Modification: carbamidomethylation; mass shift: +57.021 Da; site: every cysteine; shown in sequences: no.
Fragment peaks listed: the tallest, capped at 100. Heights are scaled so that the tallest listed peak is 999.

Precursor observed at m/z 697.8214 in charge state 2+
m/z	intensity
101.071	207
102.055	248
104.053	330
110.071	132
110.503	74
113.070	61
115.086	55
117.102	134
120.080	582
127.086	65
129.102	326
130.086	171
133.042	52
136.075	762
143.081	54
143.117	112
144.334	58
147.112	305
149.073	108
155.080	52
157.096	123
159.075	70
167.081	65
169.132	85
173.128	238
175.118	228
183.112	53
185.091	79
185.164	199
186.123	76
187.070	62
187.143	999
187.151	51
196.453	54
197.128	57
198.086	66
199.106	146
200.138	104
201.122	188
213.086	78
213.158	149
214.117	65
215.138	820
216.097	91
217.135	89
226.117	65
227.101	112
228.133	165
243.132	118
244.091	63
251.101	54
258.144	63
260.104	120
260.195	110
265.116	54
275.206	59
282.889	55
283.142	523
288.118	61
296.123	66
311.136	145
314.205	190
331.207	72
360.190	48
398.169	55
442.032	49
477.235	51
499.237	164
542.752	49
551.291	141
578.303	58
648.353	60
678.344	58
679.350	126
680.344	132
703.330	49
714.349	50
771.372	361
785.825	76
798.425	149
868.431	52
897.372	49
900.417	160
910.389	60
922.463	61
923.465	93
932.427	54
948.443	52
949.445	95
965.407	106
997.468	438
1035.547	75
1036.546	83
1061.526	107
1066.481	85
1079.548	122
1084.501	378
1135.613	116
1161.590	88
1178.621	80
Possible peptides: {"FYSPEGYGYGVR": 0.99}
Theoretical neutral mass: 1393.6303 Da | Intensity explained: 31% | Cleavages seen: 8 of 11 | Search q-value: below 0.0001 | Order not fixed by the main ion series: F1-Y2, G8-Y9, G10-V11
Annotation: 175.118 y1, 331.207 y3, 551.291 y5, 714.349 y6, 771.372 y7, 900.417 y8, 997.468 y9, 499.237 y9²⁺, 1084.501 y10, 542.752 y10²⁺, 311.136 b2, 398.169 b3, 1066.481 y10-H2O, 283.142 a2, 102.055 imm. E, 120.080 imm. F, 136.075 imm. Y

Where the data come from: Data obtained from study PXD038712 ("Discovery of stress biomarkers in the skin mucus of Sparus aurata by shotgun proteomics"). Taxon: Sparus aurata. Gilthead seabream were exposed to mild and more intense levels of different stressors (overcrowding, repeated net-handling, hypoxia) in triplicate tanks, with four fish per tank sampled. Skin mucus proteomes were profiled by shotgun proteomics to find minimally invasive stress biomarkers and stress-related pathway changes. Protease used: trypsin. What were the spectra measured on? Q Exactive.